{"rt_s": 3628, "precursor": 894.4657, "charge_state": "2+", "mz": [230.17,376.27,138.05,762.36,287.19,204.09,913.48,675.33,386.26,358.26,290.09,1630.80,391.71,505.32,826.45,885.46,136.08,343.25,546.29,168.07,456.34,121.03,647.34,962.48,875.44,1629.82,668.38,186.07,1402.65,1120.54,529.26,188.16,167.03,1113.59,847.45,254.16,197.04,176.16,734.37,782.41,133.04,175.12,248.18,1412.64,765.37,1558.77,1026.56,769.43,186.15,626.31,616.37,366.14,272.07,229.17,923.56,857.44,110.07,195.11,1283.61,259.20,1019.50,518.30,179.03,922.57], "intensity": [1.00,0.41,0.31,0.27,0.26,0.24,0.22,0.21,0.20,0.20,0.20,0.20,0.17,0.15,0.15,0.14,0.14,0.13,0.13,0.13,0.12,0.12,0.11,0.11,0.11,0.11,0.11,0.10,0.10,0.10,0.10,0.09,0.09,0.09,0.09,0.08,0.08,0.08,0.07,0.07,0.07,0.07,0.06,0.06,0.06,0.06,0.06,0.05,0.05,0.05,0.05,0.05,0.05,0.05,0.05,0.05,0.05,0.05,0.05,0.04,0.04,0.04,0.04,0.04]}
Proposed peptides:
- (tmt)-GVC(cam)ESISGTYEK(tmt) [almost certain]
Elemental formula: C71[13C]8H128N16[15N]2O26S
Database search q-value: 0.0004
Order not fixed by the main ion series: none
Annotated peaks:
- immonium C(cam), 133.04
- immonium Y, 136.08
- tag ion, 230.17
- a1, 259.20
- b1, 287.19
- a2, 358.26
- y1, 376.27
- b2, 386.26
- y2, 505.32
- a3, 518.30
- b3, 546.29
- a4, 647.34
- y3, 668.38
- b4, 675.33
- a5, 734.37
- b5, 762.36
- y4, 769.43
- y5, 826.45
- a6, 847.45
- b6-H2O, 857.44
- b6, 875.44
- precursor-H2O(2+), 885.46
- y6, 913.48
- b7, 962.48
- b8, 1019.50
- y7, 1026.56
- y8, 1113.59
- b9, 1120.54
- b10, 1283.61
- y10, 1402.65
- b11, 1412.64

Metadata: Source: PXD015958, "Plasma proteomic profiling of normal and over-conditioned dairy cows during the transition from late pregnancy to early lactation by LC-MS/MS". Species: Bos taurus. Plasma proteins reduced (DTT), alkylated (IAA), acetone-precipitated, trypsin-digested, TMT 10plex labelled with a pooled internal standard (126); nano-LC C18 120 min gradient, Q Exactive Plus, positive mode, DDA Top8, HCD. Sample conditions: strain: Holstein; material: blood plasma. Digestion was done with trypsin. These spectra were measured on Q Exactive Plus.